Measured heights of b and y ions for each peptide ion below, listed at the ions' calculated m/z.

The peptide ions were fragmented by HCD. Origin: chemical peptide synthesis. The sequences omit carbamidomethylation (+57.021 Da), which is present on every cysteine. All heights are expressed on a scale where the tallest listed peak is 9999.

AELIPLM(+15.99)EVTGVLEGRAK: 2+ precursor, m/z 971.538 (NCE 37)
peak_mz=147.113 ab=208 ann=y1
peak_mz=201.087 ab=9999 ann=b2
peak_mz=218.150 ab=124 ann=y2
peak_mz=314.171 ab=6796 ann=b3
peak_mz=374.251 ab=125 ann=y3
peak_mz=427.255 ab=151 ann=b4
peak_mz=431.272 ab=1800 ann=y4
peak_mz=524.308 ab=180 ann=b5
peak_mz=560.315 ab=753 ann=y5
peak_mz=653.345 ab=457 ann=y12(2+)
peak_mz=673.399 ab=1301 ann=y6
peak_mz=709.887 ab=337 ann=y13(2+)
peak_mz=758.414 ab=810 ann=y14(2+)
peak_mz=772.468 ab=373 ann=y7
peak_mz=829.489 ab=1899 ann=y8
peak_mz=930.537 ab=3381 ann=y9
peak_mz=1012.538 ab=141 ann=b9
peak_mz=1029.605 ab=1296 ann=y10
peak_mz=1158.648 ab=1593 ann=y11
peak_mz=1269.676 ab=147 ann=b12
peak_mz=1305.683 ab=453 ann=y12
peak_mz=1515.820 ab=1426 ann=y14

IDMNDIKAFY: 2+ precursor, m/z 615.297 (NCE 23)
peak_mz=182.081 ab=9999 ann=y1
peak_mz=229.118 ab=9374 ann=b2
peak_mz=329.150 ab=4965 ann=y2
peak_mz=360.159 ab=1961 ann=b3
peak_mz=400.187 ab=920 ann=y3
peak_mz=451.226 ab=793 ann=b8(2+)
peak_mz=474.202 ab=1789 ann=b4
peak_mz=501.242 ab=6410 ann=y8(2+)
peak_mz=524.760 ab=1839 ann=b9(2+)
peak_mz=528.282 ab=4248 ann=y4
peak_mz=558.755 ab=847 ann=y9(2+)
peak_mz=589.229 ab=2732 ann=b5
peak_mz=641.366 ab=4008 ann=y5
peak_mz=702.313 ab=2134 ann=b6
peak_mz=756.393 ab=3886 ann=y6
peak_mz=830.408 ab=693 ann=b7
peak_mz=870.436 ab=7431 ann=y7
peak_mz=901.445 ab=5234 ann=b8
peak_mz=1001.476 ab=9984 ann=y8
peak_mz=1048.513 ab=8847 ann=b9
peak_mz=1116.503 ab=7470 ann=y9

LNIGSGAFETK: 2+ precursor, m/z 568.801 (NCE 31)
peak_mz=147.113 ab=1949 ann=y1
peak_mz=228.134 ab=9999 ann=b2
peak_mz=248.160 ab=1025 ann=y2
peak_mz=341.218 ab=814 ann=b3
peak_mz=377.203 ab=460 ann=y3
peak_mz=512.259 ab=256 ann=y10(2+)
peak_mz=524.271 ab=889 ann=y4
peak_mz=595.309 ab=745 ann=y5
peak_mz=652.330 ab=1991 ann=y6
peak_mz=739.362 ab=2951 ann=y7
peak_mz=796.384 ab=9809 ann=y8
peak_mz=909.468 ab=5063 ann=y9
peak_mz=1023.511 ab=973 ann=y10

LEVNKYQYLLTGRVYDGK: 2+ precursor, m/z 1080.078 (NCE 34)
peak_mz=204.134 ab=2527 ann=y2
peak_mz=243.134 ab=9999 ann=b2
peak_mz=319.161 ab=1095 ann=y3
peak_mz=342.202 ab=3464 ann=b3
peak_mz=456.245 ab=1930 ann=b4
peak_mz=482.225 ab=1562 ann=y4
peak_mz=581.293 ab=943 ann=y5
peak_mz=584.340 ab=1321 ann=b5
peak_mz=737.394 ab=564 ann=y6
peak_mz=747.404 ab=3891 ann=b6
peak_mz=789.936 ab=760 ann=b13(2+)
peak_mz=794.416 ab=3195 ann=y7
peak_mz=852.459 ab=1515 ann=y14(2+)
peak_mz=875.462 ab=1566 ann=b7
peak_mz=895.463 ab=5707 ann=y8
peak_mz=909.481 ab=1837 ann=y15(2+)
peak_mz=959.015 ab=2350 ann=y16(2+)
peak_mz=978.515 ab=2715 ann=b16(2+)
peak_mz=1007.026 ab=734 ann=b17(2+)
peak_mz=1008.547 ab=5873 ann=y9
peak_mz=1038.526 ab=791 ann=b8
peak_mz=1121.631 ab=5620 ann=y10
peak_mz=1151.609 ab=724 ann=b9
peak_mz=1284.695 ab=7895 ann=y11
peak_mz=1412.753 ab=7543 ann=y12
peak_mz=1575.817 ab=9247 ann=y13
peak_mz=1703.911 ab=1188 ann=y14

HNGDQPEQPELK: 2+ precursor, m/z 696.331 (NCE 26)
peak_mz=147.113 ab=2201 ann=y1
peak_mz=252.109 ab=9042 ann=b2
peak_mz=260.197 ab=4829 ann=y2
peak_mz=424.158 ab=5307 ann=b4
peak_mz=453.689 ab=417 ann=b8(2+)
peak_mz=486.292 ab=9398 ann=y4
peak_mz=502.215 ab=381 ann=b9(2+)
peak_mz=552.216 ab=6645 ann=b5
peak_mz=614.351 ab=1678 ann=y5
peak_mz=627.802 ab=1313 ann=y11(2+)
peak_mz=778.311 ab=2910 ann=b7
peak_mz=840.446 ab=8808 ann=y7
peak_mz=906.370 ab=9999 ann=b8
peak_mz=968.505 ab=3750 ann=y8
peak_mz=1132.465 ab=4282 ann=b10
peak_mz=1140.553 ab=9272 ann=y10
peak_mz=1245.549 ab=2737 ann=b11
peak_mz=1254.596 ab=5703 ann=y11

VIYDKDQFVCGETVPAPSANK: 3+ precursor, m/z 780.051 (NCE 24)
peak_mz=147.113 ab=100 ann=y1
peak_mz=213.160 ab=1308 ann=b2
peak_mz=261.156 ab=134 ann=y2
peak_mz=342.687 ab=1262 ann=y7(2+)
peak_mz=376.223 ab=159 ann=b3
peak_mz=392.222 ab=154 ann=y8(2+)
peak_mz=419.225 ab=72 ann=y4
peak_mz=491.250 ab=205 ann=b4
peak_mz=505.253 ab=137 ann=b8(2+)
peak_mz=516.278 ab=1687 ann=y5
peak_mz=554.787 ab=182 ann=b9(2+)
peak_mz=587.315 ab=195 ann=y6
peak_mz=615.793 ab=193 ann=y12(2+)
peak_mz=619.345 ab=131 ann=b5
peak_mz=634.803 ab=272 ann=b10(2+)
peak_mz=665.327 ab=67 ann=y13(2+)
peak_mz=684.367 ab=9999 ann=y7
peak_mz=727.835 ab=379 ann=b12(2+)
peak_mz=734.372 ab=122 ann=b6
peak_mz=738.861 ab=44 ann=y14(2+)
peak_mz=778.359 ab=846 ann=b13(2+)
peak_mz=783.436 ab=850 ann=y8
peak_mz=827.893 ab=79 ann=b14(2+)
peak_mz=862.430 ab=420 ann=b7
peak_mz=884.484 ab=935 ann=y9
peak_mz=924.451 ab=80 ann=y17(2+)
peak_mz=981.965 ab=174 ann=y18(2+)
peak_mz=1003.980 ab=79 ann=b18(2+)
peak_mz=1009.499 ab=1023 ann=b8
peak_mz=1013.526 ab=173 ann=y10
peak_mz=1039.499 ab=95 ann=b19(2+)
peak_mz=1063.497 ab=1548 ann=y19(2+)
peak_mz=1070.548 ab=857 ann=y11
peak_mz=1108.567 ab=1407 ann=b9
peak_mz=1120.039 ab=104 ann=y20(2+)
peak_mz=1230.578 ab=805 ann=y12
peak_mz=1268.598 ab=285 ann=b10
peak_mz=1454.662 ab=126 ann=b12
peak_mz=1555.710 ab=138 ann=b13
peak_mz=1654.778 ab=178 ann=b14

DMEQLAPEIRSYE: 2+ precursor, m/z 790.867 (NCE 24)
peak_mz=148.060 ab=1182 ann=y1
peak_mz=247.075 ab=542 ann=b2
peak_mz=311.124 ab=431 ann=y2
peak_mz=376.117 ab=970 ann=b3
peak_mz=447.222 ab=253 ann=y7(2+)
peak_mz=504.176 ab=1853 ann=b4
peak_mz=554.257 ab=957 ann=y4
peak_mz=603.312 ab=456 ann=y10(2+)
peak_mz=617.260 ab=2469 ann=b5
peak_mz=667.341 ab=710 ann=y5
peak_mz=688.297 ab=3069 ann=b6
peak_mz=717.340 ab=1070 ann=b12(2+)
peak_mz=893.436 ab=9999 ann=y7
peak_mz=964.473 ab=4804 ann=y8
peak_mz=1077.557 ab=1525 ann=y9
peak_mz=1205.616 ab=552 ann=y10

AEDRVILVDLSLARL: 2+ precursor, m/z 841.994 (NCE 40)
peak_mz=132.102 ab=445 ann=y1
peak_mz=201.087 ab=3078 ann=b2
peak_mz=288.203 ab=858 ann=y2
peak_mz=316.114 ab=989 ann=b3
peak_mz=359.240 ab=973 ann=y3
peak_mz=399.229 ab=257 ann=b7(2+)
peak_mz=448.764 ab=352 ann=b8(2+)
peak_mz=472.215 ab=3808 ann=b4
peak_mz=472.324 ab=423 ann=y4
peak_mz=506.277 ab=956 ann=b9(2+)
peak_mz=559.356 ab=6576 ann=y5
peak_mz=571.283 ab=774 ann=b5
peak_mz=672.440 ab=9965 ann=y6
peak_mz=684.367 ab=831 ann=b6
peak_mz=684.440 ab=2234 ann=y12(2+)
peak_mz=741.954 ab=2893 ann=y13(2+)
peak_mz=776.446 ab=1141 ann=b14(2+)
peak_mz=787.467 ab=2141 ann=y7
peak_mz=797.452 ab=2678 ann=b7
peak_mz=886.536 ab=3632 ann=y8
peak_mz=896.520 ab=1728 ann=b8
peak_mz=999.620 ab=4704 ann=y9
peak_mz=1011.547 ab=9999 ann=b9
peak_mz=1112.704 ab=2827 ann=y10
peak_mz=1124.631 ab=1049 ann=b10
peak_mz=1324.747 ab=271 ann=b12
peak_mz=1395.784 ab=287 ann=b13

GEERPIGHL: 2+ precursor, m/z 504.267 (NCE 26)
peak_mz=132.102 ab=253 ann=y1
peak_mz=187.071 ab=432 ann=b2
peak_mz=269.161 ab=1394 ann=y2
peak_mz=316.114 ab=52 ann=b3
peak_mz=326.182 ab=1284 ann=y3
peak_mz=346.714 ab=600 ann=y6(2+)
peak_mz=411.235 ab=3911 ann=y7(2+)
peak_mz=438.720 ab=9999 ann=b8(2+)
peak_mz=472.215 ab=819 ann=b4
peak_mz=475.756 ab=257 ann=y8(2+)
peak_mz=536.319 ab=889 ann=y5
peak_mz=569.268 ab=54 ann=b5
peak_mz=682.352 ab=1465 ann=b6
peak_mz=692.420 ab=258 ann=y6
peak_mz=739.373 ab=3701 ann=b7
peak_mz=821.463 ab=533 ann=y7
peak_mz=876.432 ab=836 ann=b8

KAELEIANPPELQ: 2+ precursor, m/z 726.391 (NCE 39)
peak_mz=147.076 ab=9999 ann=y1
peak_mz=200.139 ab=580 ann=b2
peak_mz=260.160 ab=5043 ann=y2
peak_mz=329.182 ab=1152 ann=b3
peak_mz=378.219 ab=185 ann=b7(2+)
peak_mz=389.203 ab=219 ann=y3
peak_mz=435.240 ab=136 ann=b8(2+)
peak_mz=442.266 ab=1147 ann=b4
peak_mz=486.256 ab=2888 ann=y4
peak_mz=571.309 ab=2169 ann=b5
peak_mz=583.309 ab=9755 ann=y5
peak_mz=684.393 ab=1767 ann=b6
peak_mz=755.430 ab=2235 ann=b7
peak_mz=869.473 ab=3069 ann=b8
peak_mz=966.525 ab=268 ann=b9
peak_mz=1192.621 ab=252 ann=b11

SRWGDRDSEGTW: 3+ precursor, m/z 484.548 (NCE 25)
peak_mz=205.097 ab=2556 ann=y1
peak_mz=244.140 ab=79 ann=b2
peak_mz=306.145 ab=342 ann=y2
peak_mz=363.166 ab=19 ann=y3
peak_mz=379.688 ab=44 ann=b6(2+)
peak_mz=437.202 ab=306 ann=b7(2+)
peak_mz=480.718 ab=154 ann=b8(2+)
peak_mz=545.239 ab=887 ann=b9(2+)
peak_mz=573.750 ab=2397 ann=b10(2+)
peak_mz=602.268 ab=2859 ann=b5
peak_mz=624.274 ab=9999 ann=b11(2+)

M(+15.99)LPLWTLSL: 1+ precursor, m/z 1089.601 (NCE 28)
peak_mz=219.134 ab=447 ann=y2
peak_mz=261.127 ab=3982 ann=b2
peak_mz=332.218 ab=871 ann=y3
peak_mz=358.180 ab=3069 ann=b3
peak_mz=471.264 ab=6269 ann=b4
peak_mz=619.345 ab=2239 ann=y5
peak_mz=657.343 ab=6845 ann=b5
peak_mz=758.391 ab=7738 ann=b6
peak_mz=829.482 ab=9999 ann=y7
peak_mz=871.475 ab=3198 ann=b7
peak_mz=942.566 ab=508 ann=y8
peak_mz=958.507 ab=3874 ann=b8

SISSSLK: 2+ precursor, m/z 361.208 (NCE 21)
peak_mz=147.113 ab=172 ann=y1
peak_mz=201.123 ab=1704 ann=b2
peak_mz=260.197 ab=132 ann=y2
peak_mz=261.150 ab=17 ann=y5(2+)
peak_mz=288.155 ab=84 ann=b3
peak_mz=317.692 ab=134 ann=y6(2+)
peak_mz=347.229 ab=150 ann=y3
peak_mz=375.187 ab=84 ann=b4
peak_mz=434.261 ab=305 ann=y4
peak_mz=521.293 ab=9999 ann=y5
peak_mz=634.377 ab=169 ann=y6